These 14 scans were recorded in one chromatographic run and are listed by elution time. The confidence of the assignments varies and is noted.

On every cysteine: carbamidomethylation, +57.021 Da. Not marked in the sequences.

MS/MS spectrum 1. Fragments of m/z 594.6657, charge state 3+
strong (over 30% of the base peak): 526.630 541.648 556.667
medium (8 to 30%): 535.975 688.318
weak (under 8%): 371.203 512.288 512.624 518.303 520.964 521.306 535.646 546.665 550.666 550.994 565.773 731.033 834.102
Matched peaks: no assignments
First choice: unassigned

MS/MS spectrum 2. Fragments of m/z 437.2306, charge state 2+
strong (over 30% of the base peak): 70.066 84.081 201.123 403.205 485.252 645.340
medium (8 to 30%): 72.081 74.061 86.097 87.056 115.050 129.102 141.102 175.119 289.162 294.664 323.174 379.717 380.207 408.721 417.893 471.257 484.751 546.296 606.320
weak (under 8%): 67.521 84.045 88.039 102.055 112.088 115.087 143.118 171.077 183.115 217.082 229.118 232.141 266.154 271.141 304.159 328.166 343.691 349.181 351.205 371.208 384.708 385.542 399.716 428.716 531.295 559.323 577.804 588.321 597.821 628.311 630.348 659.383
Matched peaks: 86.097 [imm(L/I)] | 87.056 [imm(N)] | 88.039 [a(1)+] | 112.088 [imm(R-NH3)] | 175.119 [y(1)+] | 201.123 [a(2)+] | 229.118 [b(2)+] | 232.141 [y(2)+] | 289.162 [y(3)+] | 323.174 [y(5)++] | 379.717 [y(6)++] | 403.205 [y(4)+] | 428.716 [p-NH3++] | 471.257 [b(3)+] | 628.311 [y(5)-NH3+] | 645.340 [y(5)+]
First choice: DLK(gg)NGGR
Match probability: 95%
Mods: a diglycine remnant of ubiquitin on K3
Formula: C34H60N14O13

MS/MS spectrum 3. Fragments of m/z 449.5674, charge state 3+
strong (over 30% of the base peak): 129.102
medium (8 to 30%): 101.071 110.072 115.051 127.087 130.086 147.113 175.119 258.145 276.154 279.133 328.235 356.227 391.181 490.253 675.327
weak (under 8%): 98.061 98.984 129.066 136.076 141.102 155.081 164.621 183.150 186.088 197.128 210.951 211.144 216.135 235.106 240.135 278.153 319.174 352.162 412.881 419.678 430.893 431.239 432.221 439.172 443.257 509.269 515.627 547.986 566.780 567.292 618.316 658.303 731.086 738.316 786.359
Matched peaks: 101.071 [imm(Q)] | 129.102 [y(1)-H2O+] | 130.086 [y(1)-NH3+] | 147.113 [y(1)+] | 258.145 [y(2)-H2O+] | 276.154 [y(2)+] | 328.235 [a(2)+] | 356.227 [b(2)+] | 391.181 [y(3)+] | 443.257 [b(3)+] | 490.253 [y(4)+] | 618.316 [y(5)+] | 658.303 [y(6)-NH3+] | 675.327 [y(6)+] | 786.359 [y(7)-NH3+]
First choice: K(gg)LSTQGQVDEK
Match probability: 99%
Mods: a diglycine remnant of ubiquitin on K1
Formula: C55H95N17O22

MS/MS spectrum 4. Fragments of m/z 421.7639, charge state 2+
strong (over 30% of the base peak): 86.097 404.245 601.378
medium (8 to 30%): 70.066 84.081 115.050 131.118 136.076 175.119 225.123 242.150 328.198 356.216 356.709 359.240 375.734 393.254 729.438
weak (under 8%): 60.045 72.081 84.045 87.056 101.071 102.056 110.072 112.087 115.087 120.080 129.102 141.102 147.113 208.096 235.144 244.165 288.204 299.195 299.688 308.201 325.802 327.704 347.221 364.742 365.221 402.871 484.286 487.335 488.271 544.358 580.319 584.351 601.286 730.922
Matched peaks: no assignments
First choice: no confident match

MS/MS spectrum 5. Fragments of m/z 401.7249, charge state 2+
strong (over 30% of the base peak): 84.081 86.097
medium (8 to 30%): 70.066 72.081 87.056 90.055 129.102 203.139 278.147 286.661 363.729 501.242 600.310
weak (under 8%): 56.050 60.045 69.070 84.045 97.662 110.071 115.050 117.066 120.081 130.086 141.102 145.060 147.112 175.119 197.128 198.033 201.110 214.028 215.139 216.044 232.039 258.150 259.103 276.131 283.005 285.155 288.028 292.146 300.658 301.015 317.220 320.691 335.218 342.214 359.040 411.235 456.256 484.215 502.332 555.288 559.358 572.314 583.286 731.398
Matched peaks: 60.045 [a(1)+] | 72.081 [imm(V)] | 86.097 [imm(L/I)] | 87.056 [imm(N)] | 90.055 [y(1)+] | 117.066 [a(2)+] | 145.060 [b(2)+] | 203.139 [y(2)+] | 259.103 [b(3)+] | 292.146 [b(5)-NH3++] | 300.658 [b(5)++] | 342.214 [K(gg)V internal] | 456.256 [NK(gg)V internal] | 484.215 [b(4)-NH3+] | 501.242 [b(4)+] | 572.314 [a(5)+] | 583.286 [b(5)-NH3+] | 600.310 [b(5)+]
First choice: SGNK(gg)VIA
Match probability: 70%
Lower-ranked matches: something unlisted, 30%

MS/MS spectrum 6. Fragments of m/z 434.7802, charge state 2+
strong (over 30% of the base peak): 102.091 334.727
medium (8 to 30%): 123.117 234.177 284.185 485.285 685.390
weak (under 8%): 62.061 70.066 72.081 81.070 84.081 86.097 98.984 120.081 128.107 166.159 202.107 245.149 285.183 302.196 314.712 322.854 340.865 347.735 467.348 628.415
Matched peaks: no assignments
First choice: no reliable match

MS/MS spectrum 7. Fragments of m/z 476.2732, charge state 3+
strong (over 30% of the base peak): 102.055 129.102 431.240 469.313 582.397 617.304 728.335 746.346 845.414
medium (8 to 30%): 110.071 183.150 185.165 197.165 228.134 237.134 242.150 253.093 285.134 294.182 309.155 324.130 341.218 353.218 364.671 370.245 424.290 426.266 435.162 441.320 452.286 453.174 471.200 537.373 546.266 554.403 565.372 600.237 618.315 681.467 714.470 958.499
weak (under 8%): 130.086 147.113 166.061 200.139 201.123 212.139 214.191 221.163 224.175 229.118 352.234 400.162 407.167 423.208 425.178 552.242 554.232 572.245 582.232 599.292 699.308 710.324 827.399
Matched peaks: 102.055 [imm(E)] | 129.102 [y(1)-H2O+] | 130.086 [y(1)-NH3+] | 147.113 [y(1)+] | 214.191 [a(2)+] | 224.175 [b(2)-H2O+] | 341.218 [QVI internal] | 352.234 [b(3)-H2O+] | 353.218 [b(3)-NH3+] | 370.245 [b(3)+] | 441.320 [a(4)+] | 452.286 [b(4)-NH3+] | 469.313 [b(4)+] | 554.403 [a(5)+] | 565.372 [b(5)-NH3+] | 582.397 [b(5)+]
First choice: LKQVIPLTEEEK
Match probability: 70%
Lower-ranked matches: something unlisted, 30%

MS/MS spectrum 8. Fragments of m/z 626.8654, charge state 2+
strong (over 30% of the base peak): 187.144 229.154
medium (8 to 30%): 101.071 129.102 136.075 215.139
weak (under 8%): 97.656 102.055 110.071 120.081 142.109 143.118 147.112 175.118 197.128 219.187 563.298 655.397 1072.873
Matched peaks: no assignments
First choice: unassigned

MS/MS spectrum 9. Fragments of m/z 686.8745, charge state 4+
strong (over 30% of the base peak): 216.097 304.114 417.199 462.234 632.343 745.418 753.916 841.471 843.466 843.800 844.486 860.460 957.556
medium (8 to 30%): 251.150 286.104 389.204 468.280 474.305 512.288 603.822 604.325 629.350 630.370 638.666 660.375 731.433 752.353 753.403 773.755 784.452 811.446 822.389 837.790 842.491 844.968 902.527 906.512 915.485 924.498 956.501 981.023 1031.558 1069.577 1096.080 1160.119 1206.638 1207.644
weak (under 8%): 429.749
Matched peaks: no assignments
First choice: unknown

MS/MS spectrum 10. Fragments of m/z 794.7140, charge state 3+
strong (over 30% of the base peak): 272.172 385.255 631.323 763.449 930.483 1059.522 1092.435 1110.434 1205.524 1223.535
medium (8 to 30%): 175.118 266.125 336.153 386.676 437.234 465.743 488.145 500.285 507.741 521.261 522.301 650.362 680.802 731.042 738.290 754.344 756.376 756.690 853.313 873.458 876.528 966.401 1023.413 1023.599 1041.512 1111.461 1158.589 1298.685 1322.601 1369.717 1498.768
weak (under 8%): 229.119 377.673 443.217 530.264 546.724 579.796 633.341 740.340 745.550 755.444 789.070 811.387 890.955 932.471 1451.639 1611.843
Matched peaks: no assignments
First choice: unidentified

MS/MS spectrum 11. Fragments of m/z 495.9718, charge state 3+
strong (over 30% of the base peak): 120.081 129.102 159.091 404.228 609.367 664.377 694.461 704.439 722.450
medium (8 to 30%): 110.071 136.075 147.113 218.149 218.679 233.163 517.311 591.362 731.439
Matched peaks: no assignments
First choice: no reliable match

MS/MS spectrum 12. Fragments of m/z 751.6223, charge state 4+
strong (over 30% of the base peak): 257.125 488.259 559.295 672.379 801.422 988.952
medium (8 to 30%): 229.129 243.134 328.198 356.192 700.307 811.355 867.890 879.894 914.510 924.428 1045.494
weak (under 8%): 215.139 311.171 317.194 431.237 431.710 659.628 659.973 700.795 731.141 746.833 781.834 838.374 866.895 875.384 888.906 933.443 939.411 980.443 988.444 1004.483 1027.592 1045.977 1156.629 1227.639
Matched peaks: no assignments
First choice: unassigned

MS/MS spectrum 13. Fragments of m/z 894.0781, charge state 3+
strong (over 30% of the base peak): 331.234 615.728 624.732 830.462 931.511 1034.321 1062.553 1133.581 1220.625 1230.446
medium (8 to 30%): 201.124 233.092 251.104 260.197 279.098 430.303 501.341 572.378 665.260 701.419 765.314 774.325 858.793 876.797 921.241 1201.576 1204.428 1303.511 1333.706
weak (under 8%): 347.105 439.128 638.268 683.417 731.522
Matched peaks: no assignments
First choice: unidentified

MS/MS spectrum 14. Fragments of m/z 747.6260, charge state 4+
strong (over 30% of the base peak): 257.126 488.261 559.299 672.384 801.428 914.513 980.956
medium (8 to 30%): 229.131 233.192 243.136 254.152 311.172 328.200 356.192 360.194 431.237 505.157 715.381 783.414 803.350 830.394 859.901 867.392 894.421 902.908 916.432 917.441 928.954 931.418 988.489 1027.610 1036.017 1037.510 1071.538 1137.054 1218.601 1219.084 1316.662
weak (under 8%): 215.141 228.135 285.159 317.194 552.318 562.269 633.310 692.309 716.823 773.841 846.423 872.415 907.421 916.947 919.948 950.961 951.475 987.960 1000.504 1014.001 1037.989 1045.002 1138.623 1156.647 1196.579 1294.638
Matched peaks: no assignments
First choice: unidentified

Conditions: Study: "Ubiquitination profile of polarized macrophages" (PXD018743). In terms of species, the sample is from Mus musculus. The sample: material: macrophages; treatment: lipopolysaccharide; extract: K-ε-GG ubiquitin remnant peptide enrichment. The digesting enzyme was trypsin. Acquired on Q Exactive with HCD.